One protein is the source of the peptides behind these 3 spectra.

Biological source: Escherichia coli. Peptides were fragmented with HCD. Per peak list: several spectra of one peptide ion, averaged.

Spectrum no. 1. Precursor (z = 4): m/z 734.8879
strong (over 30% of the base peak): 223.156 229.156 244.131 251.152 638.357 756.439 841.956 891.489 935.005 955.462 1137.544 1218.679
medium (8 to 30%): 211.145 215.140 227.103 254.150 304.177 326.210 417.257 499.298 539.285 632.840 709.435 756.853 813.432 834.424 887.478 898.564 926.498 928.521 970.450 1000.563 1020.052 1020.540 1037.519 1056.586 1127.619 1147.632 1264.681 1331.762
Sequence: PGVIGDVMEGISVGTLFHAQATPLENRK 0.99
Assigned peaks: y3 = 417.257; y6 = 756.439; y8 = 928.521; y9 = 1056.586; y10 = 1127.619; y11 = 1264.681; y11++ = 632.840; y15++ = 841.956; y16++ = 891.489; y17++ = 935.005; y19++ = 1020.052; b3 = 254.150; b6 = 539.285; b7 = 638.357; b10 = 955.462; y17-NH3++ = 926.498; PL internal = 211.145; TL internal = 215.140; SVG internal = 244.131; y19++ 13C = 1020.540

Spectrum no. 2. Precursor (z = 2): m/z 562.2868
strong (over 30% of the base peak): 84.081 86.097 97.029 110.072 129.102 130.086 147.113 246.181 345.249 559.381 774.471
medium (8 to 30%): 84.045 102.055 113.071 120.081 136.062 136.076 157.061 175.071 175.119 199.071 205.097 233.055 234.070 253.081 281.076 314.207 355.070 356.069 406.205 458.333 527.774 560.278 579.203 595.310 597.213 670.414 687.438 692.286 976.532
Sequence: M[Oxidation]SDSQTLVVK 0.99
Assigned peaks: y1 = 147.113; y2 = 246.181; y3 = 345.249; y4 = 458.333; y5 = 559.381; y6 = 687.438; y7 = 774.471; y9 = 976.532; y1-H2O = 129.102; y1-NH3 = 130.086; y6-NH3 = 670.414; TLV internal = 314.207; Imm-Q-NH3 = 84.045; Imm-K-NH3 = 84.081; Imm-L/I = 86.097

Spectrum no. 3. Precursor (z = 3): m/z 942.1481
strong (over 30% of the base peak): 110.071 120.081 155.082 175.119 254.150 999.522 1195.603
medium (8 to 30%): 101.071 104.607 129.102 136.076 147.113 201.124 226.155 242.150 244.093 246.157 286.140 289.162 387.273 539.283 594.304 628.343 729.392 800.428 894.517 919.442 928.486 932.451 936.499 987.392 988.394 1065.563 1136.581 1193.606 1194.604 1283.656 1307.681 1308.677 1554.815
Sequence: PGVIGDVM[Oxidation]EGISVGTLFHAQATPLENR 0.99
Assigned peaks: y1 = 175.119; y2 = 289.162; y5 = 628.343; y6 = 729.392; y7 = 800.428; y8 = 928.486; y9 = 999.522; y10 = 1136.581; y11 = 1283.656; y14 = 1554.815; b2 = 155.082; b3 = 254.150; b6 = 539.283; b24-NH3++ = 1195.603; a3 = 226.155; IS internal = 201.124; EN internal = 244.093; IGD internal = 286.140; Imm-Q = 101.071; Imm-H = 110.071; Imm-F = 120.081

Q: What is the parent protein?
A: Glutamate 5-kinase (proB, P0A7B5).

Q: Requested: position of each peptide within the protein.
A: MSDSQTLVVK (1-10), PGVIGDVMEGISVGTLFHAQATPLENR (239-265), PGVIGDVMEGISVGTLFHAQATPLENRK (239-266).

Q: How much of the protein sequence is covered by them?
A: The sequence coverage is 38 of 367 residues, equal to 10%.